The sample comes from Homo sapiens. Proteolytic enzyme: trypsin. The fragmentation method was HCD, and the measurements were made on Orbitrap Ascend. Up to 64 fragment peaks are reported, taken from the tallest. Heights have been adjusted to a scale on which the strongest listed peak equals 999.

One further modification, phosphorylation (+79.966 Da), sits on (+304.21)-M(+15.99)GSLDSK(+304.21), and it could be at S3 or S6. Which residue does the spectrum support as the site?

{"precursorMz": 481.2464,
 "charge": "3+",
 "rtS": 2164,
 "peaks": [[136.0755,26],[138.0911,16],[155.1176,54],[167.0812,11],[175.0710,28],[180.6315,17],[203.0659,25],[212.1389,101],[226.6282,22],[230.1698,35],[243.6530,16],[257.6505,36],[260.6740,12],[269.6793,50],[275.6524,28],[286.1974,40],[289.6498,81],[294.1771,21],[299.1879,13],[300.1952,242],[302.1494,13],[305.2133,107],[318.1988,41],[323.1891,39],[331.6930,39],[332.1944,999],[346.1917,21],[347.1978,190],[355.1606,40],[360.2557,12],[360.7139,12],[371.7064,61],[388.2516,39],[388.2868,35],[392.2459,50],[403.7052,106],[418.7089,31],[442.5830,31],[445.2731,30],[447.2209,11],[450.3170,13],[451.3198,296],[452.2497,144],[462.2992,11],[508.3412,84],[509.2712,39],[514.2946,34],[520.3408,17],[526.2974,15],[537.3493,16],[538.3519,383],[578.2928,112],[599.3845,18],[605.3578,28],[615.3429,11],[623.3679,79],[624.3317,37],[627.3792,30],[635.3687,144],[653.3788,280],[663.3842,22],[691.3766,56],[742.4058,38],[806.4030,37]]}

The location is S3: (+304.21)-M(+15.99)GS(+79.97)LDSK(+304.21). A fit to y2(2+) at 269.6793, y2 at 538.3519 and y3 at 653.3788 is obtained with S3 and not with S6.

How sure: very high
Assigned peaks: 451.32 (y1), 538.35 (y2), 269.68 (y2(2+)), 653.38 (y3), 452.25 (b1), 509.27 (b2), 520.34 (y2-H2O), 260.67 (y2-H2O(2+)), 635.37 (y3-H2O), 445.27 (b2-CH4SO), 578.29 (b3-H3PO4), 691.38 (b4-H3PO4), 806.40 (b5-H3PO4), 305.21 (cleaved tag)